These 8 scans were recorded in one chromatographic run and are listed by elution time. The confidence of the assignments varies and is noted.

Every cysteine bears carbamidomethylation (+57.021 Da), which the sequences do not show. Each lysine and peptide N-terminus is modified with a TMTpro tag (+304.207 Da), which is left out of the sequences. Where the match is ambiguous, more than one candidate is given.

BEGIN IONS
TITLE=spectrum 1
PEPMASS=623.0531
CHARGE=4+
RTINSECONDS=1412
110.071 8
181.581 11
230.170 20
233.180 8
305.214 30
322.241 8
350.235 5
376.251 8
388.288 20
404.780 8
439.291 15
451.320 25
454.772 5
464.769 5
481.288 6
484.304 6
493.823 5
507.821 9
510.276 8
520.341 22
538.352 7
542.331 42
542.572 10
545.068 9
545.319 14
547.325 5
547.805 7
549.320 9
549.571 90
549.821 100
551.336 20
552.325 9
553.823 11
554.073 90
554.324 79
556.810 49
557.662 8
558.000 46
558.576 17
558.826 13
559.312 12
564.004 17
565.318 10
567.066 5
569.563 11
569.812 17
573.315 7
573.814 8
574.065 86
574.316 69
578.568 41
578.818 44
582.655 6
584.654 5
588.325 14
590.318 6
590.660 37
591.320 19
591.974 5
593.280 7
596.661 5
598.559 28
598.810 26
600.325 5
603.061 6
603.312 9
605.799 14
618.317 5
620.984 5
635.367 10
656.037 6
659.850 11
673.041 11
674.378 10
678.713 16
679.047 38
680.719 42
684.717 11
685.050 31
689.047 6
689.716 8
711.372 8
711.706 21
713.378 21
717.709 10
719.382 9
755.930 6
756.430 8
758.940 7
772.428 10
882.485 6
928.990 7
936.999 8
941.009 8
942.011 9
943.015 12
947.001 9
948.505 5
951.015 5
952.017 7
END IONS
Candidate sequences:
- AKS(+79.97)HS(+79.97)PSRHDS(+79.97)K, weak, 60%
- AKS(+79.97)HSPS(+79.97)RHDS(+79.97)K, very weak, 25%
- other, very weak, 15%
Identified fragments, assuming the first: 451.320 = y1, 618.317 = y2, 605.799 = y7++, 376.251 = b1, 404.780 = b2++, 556.810 = b4++, 520.341 = y2-H3PO4, 635.367 = y3-H3PO4, 772.428 = y4-H3PO4, 464.769 = y5-H3PO4++, 439.291 = b3-H3PO4++, 507.821 = b4-H3PO4++, 547.805 = b4-H2O++, 591.320 = b5-H3PO4++, 598.559 = parent-H3PO4++++, 110.071 = imm(H), 305.214 = intact tag, 598.810 = parent-H3PO4++++ iso1

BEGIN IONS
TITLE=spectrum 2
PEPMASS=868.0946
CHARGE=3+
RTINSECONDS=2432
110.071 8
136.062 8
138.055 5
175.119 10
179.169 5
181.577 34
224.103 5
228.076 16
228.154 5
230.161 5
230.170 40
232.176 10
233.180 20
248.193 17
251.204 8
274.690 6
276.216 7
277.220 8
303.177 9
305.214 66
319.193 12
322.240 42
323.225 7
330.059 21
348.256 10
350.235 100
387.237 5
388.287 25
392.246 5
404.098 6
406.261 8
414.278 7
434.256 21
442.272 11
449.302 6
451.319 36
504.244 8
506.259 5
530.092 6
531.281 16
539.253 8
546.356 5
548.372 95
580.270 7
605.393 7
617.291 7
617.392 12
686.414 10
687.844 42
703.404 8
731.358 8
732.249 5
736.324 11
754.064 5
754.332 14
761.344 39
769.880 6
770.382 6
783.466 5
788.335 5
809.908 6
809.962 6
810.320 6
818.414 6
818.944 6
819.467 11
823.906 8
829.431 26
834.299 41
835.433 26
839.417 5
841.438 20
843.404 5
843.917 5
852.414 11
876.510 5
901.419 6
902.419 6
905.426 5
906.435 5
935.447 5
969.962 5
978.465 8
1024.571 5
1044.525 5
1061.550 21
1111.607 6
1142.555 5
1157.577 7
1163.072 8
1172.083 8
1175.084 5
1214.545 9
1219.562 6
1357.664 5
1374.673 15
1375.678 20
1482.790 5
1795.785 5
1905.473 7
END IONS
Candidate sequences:
- TASRPEDTPDSPSGPSS(+79.97)PK with an M+1 precursor, moderate, 65%
- TASRPEDTPDSPS(+79.97)GPSSPK with an M+1 precursor, very weak, 20%
- other, very weak, 15%
Identified fragments, assuming the first: 451.319 = y1, 548.372 = y2, 274.690 = y2++, 406.261 = b1, 1061.550 = b7, 531.281 = b7++, 1374.673 = b10, 687.844 = b10++, 731.358 = b11++, 617.392 = y3-H3PO4, 843.917 = y14-H3PO4++, 703.404 = b4-NH3, 1044.525 = b7-NH3, 1357.664 = b10-NH3, 843.404 = b14-NH3++, 935.447 = b16-NH3++, 978.465 = b17-H3PO4++, 449.302 = a2, 305.214 = intact tag, 1375.678 = b10 iso1

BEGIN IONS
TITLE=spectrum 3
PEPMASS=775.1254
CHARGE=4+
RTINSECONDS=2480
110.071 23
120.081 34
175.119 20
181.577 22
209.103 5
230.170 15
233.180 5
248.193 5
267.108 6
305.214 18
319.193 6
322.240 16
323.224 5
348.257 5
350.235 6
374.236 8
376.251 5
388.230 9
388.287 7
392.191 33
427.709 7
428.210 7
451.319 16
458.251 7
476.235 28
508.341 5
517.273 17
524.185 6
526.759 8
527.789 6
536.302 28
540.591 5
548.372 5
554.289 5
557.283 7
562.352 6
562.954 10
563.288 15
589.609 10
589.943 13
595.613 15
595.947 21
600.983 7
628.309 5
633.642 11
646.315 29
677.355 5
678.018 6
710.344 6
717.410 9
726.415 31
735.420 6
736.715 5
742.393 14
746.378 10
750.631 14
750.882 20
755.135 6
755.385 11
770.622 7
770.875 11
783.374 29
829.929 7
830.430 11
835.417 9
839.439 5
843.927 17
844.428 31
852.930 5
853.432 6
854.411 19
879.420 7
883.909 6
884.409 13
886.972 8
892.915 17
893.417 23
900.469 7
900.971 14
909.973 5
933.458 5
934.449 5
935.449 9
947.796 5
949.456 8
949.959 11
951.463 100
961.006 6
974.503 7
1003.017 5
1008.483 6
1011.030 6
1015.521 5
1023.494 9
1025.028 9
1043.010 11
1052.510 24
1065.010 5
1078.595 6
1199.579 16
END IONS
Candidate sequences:
- RNSSPRS(+79.97)PTNSSEIFTPAHEENVR with an M+1 precursor, weak, 50%
- RNSS(+79.97)PRSPTNSSEIFTPAHEENVR with an M+1 precursor, very weak, 25%
- RNS(+79.97)SPRSPTNSSEIFTPAHEENVR with an M+1 precursor, very weak, 5%
- other, very weak, 20%
Identified fragments, assuming the first: 175.119 = y1, 388.230 = y3, 517.273 = y4, 646.315 = y5, 783.374 = y6, 392.191 = y6++, 854.411 = y7, 427.709 = y7++, 951.463 = y8, 476.235 = y8++, 1052.510 = y9, 526.759 = y9++, 1199.579 = y10, 892.915 = b13++, 595.613 = b13+++, 949.456 = b14++, 628.309 = y5-H2O, 933.458 = y8-H2O, 536.302 = b7-H3PO4++, 843.927 = b13-H3PO4++, 883.909 = b13-H2O++, 884.409 = b13-NH3++, 900.469 = b14-H3PO4++, 1065.010 = b16-NH3++, 770.622 = parent-NH3++++, 209.103 = internal-AH, 267.108 = internal-HE, 110.071 = imm(H), 120.081 = imm(F), 305.214 = intact tag, 428.210 = y7++ iso1, 595.947 = b13+++ iso1, 770.875 = parent-NH3++++ iso1, 844.428 = b13-H3PO4++ iso1, 893.417 = b13++ iso1, 900.971 = b14-H3PO4++ iso1, 949.959 = b14++ iso1

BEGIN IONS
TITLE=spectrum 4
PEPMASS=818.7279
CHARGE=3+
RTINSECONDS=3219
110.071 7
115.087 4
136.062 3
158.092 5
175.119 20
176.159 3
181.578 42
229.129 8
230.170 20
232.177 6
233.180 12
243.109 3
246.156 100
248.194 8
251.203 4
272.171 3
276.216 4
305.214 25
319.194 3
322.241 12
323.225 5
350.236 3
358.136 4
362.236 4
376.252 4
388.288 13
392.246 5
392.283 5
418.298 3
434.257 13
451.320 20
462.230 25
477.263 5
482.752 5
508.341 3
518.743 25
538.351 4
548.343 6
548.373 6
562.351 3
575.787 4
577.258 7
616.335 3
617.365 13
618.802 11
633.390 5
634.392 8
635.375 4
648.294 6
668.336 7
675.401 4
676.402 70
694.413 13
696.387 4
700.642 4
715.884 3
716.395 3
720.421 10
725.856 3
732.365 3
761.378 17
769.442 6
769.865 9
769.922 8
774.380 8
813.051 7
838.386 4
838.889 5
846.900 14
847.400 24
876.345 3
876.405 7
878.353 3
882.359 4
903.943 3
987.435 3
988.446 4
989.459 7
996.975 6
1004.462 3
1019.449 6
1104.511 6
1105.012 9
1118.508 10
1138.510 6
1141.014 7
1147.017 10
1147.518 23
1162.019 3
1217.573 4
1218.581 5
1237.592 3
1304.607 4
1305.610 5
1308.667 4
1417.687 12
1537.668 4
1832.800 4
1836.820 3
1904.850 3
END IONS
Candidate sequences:
- GDRCQDLSVNQDLADTDAR with an M+1 precursor, very strong, 99%
Identified fragments: 175.119 = y1, 246.156 = y2, 462.230 = y4, 577.258 = y5, 648.294 = y6, 761.378 = y7, 876.405 = y8, 1004.462 = y9, 1118.508 = y10, 1217.573 = y11, 1304.607 = y12, 1417.687 = y13, 362.236 = b1, 477.263 = b2, 518.743 = b6++, 618.802 = b8++, 668.336 = b9++, 846.900 = b12++, 1104.511 = b17++, 158.092 = y1-NH3, 229.129 = y2-NH3, 987.435 = y9-NH3, 616.335 = b3-NH3, 1019.449 = b6-NH3, 1218.581 = b8-H2O, 838.386 = b12-NH3++, 358.136 = internal-NQD, 305.214 = intact tag, 838.889 = b12-NH3++ iso1, 847.400 = b12++ iso1, 988.446 = y9-NH3 iso1, 1105.012 = b17++ iso1, 1305.610 = y12 iso1

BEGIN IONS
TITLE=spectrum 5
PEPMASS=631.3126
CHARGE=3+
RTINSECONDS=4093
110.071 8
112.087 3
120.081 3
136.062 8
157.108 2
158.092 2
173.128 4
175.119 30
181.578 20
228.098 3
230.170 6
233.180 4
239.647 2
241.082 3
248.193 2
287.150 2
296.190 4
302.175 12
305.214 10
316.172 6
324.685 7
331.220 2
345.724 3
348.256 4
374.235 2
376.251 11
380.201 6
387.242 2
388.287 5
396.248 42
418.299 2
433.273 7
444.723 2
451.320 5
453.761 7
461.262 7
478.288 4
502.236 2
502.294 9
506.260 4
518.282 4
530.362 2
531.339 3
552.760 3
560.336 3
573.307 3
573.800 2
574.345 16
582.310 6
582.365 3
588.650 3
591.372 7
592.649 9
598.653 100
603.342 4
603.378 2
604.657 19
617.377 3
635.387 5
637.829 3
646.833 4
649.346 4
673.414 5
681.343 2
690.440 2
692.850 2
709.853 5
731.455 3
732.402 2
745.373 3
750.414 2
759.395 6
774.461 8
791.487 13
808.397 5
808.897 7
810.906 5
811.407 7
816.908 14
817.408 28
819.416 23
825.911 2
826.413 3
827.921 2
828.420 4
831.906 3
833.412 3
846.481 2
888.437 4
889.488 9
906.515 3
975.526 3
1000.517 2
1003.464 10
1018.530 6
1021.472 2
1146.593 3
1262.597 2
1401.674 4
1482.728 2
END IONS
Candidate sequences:
- AGS(+79.97)EQEDTVLFRR, very strong, 99%
Identified fragments: 175.119 = y1, 331.220 = y2, 478.288 = y3, 239.647 = y3++, 591.372 = y4, 296.190 = y4++, 690.440 = y5, 345.724 = y5++, 791.487 = y6, 396.248 = y6++, 906.515 = y7, 453.761 = y7++, 518.282 = y8++, 582.310 = y9++, 646.833 = y10++, 376.251 = b1, 433.273 = b2, 157.108 = y1-H2O, 158.092 = y1-NH3, 461.262 = y3-NH3, 574.345 = y4-NH3, 673.414 = y5-NH3, 774.461 = y6-NH3, 387.242 = y6-H2O++, 889.488 = y7-NH3, 1018.530 = y8-NH3, 1146.593 = y9-NH3, 573.307 = y9-H2O++, 573.800 = y9-NH3++, 637.829 = y10-H2O++, 681.343 = y11-H3PO4++, 709.853 = y12-H3PO4++, 502.294 = b3-H3PO4, 759.395 = b5-H3PO4, 888.437 = b6-H3PO4, 1003.464 = b7-H3PO4, 348.256 = a1, 598.653 = parent-H3PO4+++, 112.087 = imm(R-NH3), 120.081 = imm(F), 305.214 = intact tag

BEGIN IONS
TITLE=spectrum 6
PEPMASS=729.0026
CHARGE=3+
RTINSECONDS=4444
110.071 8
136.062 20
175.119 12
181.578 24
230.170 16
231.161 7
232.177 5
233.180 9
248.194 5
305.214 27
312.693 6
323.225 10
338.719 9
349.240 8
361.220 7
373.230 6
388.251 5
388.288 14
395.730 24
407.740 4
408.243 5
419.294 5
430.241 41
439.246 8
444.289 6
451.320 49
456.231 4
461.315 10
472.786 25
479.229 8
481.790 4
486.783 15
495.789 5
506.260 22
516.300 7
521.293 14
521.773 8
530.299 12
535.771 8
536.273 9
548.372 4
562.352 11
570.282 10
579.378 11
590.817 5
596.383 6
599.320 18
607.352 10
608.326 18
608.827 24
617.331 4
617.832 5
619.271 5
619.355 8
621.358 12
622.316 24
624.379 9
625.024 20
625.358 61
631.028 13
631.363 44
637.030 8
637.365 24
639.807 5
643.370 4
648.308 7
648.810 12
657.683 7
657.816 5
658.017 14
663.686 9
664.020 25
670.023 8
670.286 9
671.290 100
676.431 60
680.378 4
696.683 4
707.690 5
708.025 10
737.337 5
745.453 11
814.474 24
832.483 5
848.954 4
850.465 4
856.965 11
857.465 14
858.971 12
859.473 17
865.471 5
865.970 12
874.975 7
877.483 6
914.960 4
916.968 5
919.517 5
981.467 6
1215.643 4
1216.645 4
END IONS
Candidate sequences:
- RYPS(+79.97)S(+79.97)ISSS(+79.97)PQK, weak, 45%
- RYPS(+79.97)SIS(+79.97)SS(+79.97)PQK, very weak, 35%
- RYPS(+79.97)S(+79.97)IS(+79.97)SSPQK, very weak, 10%
- RYPS(+79.97)SISS(+79.97)S(+79.97)PQK, very weak, 5%
Identified fragments, assuming the first: 451.320 = y1, 579.378 = y2, 676.431 = y3, 338.719 = y3++, 461.315 = b1, 231.161 = b1++, 624.379 = b2, 312.693 = b2++, 361.220 = b3++, 562.352 = y2-NH3, 745.453 = y4-H3PO4, 373.230 = y4-H3PO4++, 832.483 = y5-H3PO4, 919.517 = y6-H3PO4, 607.352 = b2-NH3, 395.730 = b4-H3PO4++, 479.229 = b5-H3PO4++, 535.771 = b6-H3PO4++, 619.271 = b7-H2O++, 596.383 = a2, 305.214 = intact tag, 536.273 = b6-H3PO4++ iso1

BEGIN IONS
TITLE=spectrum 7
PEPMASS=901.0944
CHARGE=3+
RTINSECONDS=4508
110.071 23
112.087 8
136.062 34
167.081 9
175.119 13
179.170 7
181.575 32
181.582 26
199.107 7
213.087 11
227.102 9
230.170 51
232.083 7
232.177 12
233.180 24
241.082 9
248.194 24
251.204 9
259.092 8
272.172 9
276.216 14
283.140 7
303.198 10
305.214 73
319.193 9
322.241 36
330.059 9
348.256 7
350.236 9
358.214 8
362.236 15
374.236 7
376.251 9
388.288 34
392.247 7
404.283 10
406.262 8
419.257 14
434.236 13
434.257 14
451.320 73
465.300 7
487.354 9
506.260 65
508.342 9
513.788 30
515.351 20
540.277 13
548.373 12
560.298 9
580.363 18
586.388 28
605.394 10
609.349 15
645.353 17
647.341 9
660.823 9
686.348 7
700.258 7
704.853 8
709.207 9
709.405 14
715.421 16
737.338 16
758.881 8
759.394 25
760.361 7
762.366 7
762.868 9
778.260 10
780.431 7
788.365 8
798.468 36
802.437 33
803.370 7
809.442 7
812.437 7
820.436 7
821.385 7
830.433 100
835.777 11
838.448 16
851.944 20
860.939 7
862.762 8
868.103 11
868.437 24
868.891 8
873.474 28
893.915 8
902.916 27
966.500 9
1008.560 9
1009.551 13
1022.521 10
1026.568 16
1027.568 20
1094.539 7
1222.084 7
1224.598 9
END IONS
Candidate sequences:
- PLAPDPS(+79.97)DDEHDPVDSISRPR with an M+2 precursor, strong, 90%
Identified fragments: 175.119 = y1, 272.172 = y2, 715.421 = y6, 358.214 = y6++, 1026.568 = y9, 513.788 = y9++, 515.351 = b2, 586.388 = b3, 798.468 = b5, 812.437 = y7-H2O, 1008.560 = y9-H2O, 1009.551 = y9-NH3, 788.365 = b12-H3PO4++, 487.354 = a2, 110.071 = imm(H), 112.087 = imm(R-NH3), 305.214 = intact tag, 1027.568 = y9 iso1

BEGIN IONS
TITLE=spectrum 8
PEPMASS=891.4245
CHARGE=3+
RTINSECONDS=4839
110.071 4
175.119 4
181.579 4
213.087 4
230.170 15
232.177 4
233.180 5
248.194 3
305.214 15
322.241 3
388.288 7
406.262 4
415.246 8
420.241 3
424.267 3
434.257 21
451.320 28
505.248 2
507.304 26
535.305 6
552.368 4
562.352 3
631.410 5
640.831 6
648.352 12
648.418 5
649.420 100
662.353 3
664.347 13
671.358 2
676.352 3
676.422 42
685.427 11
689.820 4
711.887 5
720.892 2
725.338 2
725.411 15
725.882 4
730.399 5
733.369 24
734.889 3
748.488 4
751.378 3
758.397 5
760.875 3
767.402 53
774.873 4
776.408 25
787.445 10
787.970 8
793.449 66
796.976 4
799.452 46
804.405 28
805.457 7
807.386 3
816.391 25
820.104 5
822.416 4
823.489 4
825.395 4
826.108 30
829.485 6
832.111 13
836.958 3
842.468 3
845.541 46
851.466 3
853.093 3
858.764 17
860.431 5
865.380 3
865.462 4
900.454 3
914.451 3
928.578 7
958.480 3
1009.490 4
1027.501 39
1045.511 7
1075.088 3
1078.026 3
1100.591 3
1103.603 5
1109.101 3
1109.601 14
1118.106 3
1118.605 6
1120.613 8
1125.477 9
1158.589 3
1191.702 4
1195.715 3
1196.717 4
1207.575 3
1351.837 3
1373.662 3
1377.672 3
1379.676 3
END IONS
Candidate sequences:
- ETES(+79.97)APGS(+79.97)PRAVT(+79.97)PVPTK, weak, 55%
- other, weak, 45%
Identified fragments: 451.320 = y1, 552.368 = y2, 649.420 = y3, 748.488 = y4, 845.541 = y5, 725.411 = y10++, 434.257 = b1, 535.305 = b2, 664.347 = b3, 631.410 = y3-H2O, 928.578 = y6-H3PO4, 1351.837 = y10-H3PO4, 676.422 = y10-H3PO4++, 836.958 = y13-H3PO4++, 733.369 = b4-H3PO4, 804.405 = b5-H3PO4, 958.480 = b7-H3PO4, 1125.477 = b8-H3PO4, 689.820 = b10-H3PO4++, 725.338 = b11-H3PO4++, 774.873 = b12-H3PO4++, 865.380 = b13-H3PO4++, 406.262 = a1, 858.764 = parent-H3PO4+++, 424.267 = internal-PRAV, 305.214 = intact tag

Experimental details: Sample origin: Mus musculus. Recorded for this sample: material: bone marrow-derived macrophages. The digest was prepared with trypsin. These are HCD spectra acquired on Orbitrap Eclipse.